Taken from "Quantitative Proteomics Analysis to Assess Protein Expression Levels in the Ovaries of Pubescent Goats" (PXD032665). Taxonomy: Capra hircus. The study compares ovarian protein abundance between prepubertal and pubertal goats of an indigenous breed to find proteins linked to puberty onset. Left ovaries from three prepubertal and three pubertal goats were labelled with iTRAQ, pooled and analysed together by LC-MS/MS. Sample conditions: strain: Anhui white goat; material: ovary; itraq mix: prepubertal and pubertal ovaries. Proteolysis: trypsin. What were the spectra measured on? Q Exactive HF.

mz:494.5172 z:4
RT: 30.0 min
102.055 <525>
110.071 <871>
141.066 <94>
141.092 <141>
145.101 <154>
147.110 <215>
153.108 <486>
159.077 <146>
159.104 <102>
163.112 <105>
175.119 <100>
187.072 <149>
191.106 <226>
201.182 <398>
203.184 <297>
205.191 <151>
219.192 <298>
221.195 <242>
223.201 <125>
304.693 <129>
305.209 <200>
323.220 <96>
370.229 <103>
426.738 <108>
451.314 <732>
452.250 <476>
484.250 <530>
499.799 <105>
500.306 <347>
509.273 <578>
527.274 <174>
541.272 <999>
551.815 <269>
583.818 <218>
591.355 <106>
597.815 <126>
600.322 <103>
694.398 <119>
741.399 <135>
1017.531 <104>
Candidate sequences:
1. [iTRAQ8plex]-FRPM[Oxidation]DNLSGGEK[iTRAQ8plex]: 0.99
Modified residues: an iTRAQ 8-plex tag on the N-terminus, oxidation on M4 and an iTRAQ 8-plex tag on K12; Chemical formula: C71[13C]14H139N23[15N]2O26S; Monoisotopic mass: 1974.0454 Da; Error: -2.9 ppm; Intensity explained: 35%; Backbone bonds with an ion: 7 of 11; Protein: Structural maintenance of chromosomes protein (SMC1A, A0A452DY79); Location: 1077-1088; Precursor neutral mass: 1974.040 Da; Residues whose order the peaks leave open: F1-R2, P3-M4, G9-E11
Assignments:
102.055 <525> <E immonium>
110.071 <871> <none>
141.066 <94> <none>
141.092 <141> <none>
145.101 <154> <none>
147.110 <215> <none>
153.108 <486> <none>
159.077 <146> <none>
159.104 <102> <none>
163.112 <105> <none>
175.119 <100> <none>
187.072 <149> <none>
191.106 <226> <none>
201.182 <398> <none>
203.184 <297> <none>
205.191 <151> <none>
219.192 <298> <none>
221.195 <242> <none>
223.201 <125> <none>
304.693 <129> <b2++>
305.209 <200> <cleaved tag>
323.220 <96> <none>
370.229 <103> <none>
426.738 <108> <b4++>
451.314 <732> <y1>
452.250 <476> <none>
484.250 <530> <b5++>
499.799 <105> <none>
500.306 <347> <none>
509.273 <578> <none>
527.274 <174> <none>
541.272 <999> <b6++>
551.815 <269> <none>
583.818 <218> <none>
591.355 <106> <b2-NH3>
597.815 <126> <b7++>
600.322 <103> <none>
694.398 <119> <y4>
741.399 <135> <none>
1017.531 <104> <b6-CH4SO>